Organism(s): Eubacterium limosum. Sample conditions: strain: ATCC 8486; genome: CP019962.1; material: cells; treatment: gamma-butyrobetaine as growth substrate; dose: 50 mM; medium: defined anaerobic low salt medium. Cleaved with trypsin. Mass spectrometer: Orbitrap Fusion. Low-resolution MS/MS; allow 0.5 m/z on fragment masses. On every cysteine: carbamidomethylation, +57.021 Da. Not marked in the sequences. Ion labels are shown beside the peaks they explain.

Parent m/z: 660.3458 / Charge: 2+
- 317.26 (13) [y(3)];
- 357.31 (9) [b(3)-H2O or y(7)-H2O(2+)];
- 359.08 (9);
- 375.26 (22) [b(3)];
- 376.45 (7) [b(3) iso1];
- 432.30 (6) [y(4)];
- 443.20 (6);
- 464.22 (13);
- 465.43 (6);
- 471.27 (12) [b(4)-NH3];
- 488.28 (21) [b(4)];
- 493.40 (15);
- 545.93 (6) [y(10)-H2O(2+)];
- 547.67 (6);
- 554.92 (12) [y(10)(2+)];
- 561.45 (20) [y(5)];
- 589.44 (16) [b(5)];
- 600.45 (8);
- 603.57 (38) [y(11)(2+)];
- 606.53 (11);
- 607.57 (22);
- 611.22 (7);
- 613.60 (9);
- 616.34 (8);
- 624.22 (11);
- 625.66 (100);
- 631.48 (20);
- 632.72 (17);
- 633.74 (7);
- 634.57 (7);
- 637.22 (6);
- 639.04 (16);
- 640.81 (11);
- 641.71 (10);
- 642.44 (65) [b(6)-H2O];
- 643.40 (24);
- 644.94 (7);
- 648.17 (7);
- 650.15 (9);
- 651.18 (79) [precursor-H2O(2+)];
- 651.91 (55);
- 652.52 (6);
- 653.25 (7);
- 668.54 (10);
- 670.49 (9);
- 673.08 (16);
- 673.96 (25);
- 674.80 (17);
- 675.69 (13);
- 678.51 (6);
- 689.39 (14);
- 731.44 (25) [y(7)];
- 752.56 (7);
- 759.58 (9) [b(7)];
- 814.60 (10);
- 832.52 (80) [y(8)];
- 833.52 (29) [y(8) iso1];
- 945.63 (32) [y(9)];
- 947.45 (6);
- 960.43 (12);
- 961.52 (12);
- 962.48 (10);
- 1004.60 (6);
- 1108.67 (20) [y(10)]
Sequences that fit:
1. NPYITAVEDGLK, almost certain, 99%
Mods: none | Molecular formula: C59H94N14O20 | Theoretical neutral mass: 1318.6769 Da | Share of listed intensity explained: 46% | Precursor neutral mass: 1318.677 Da | Order not shown by the fragments: A6-V7, G10-K12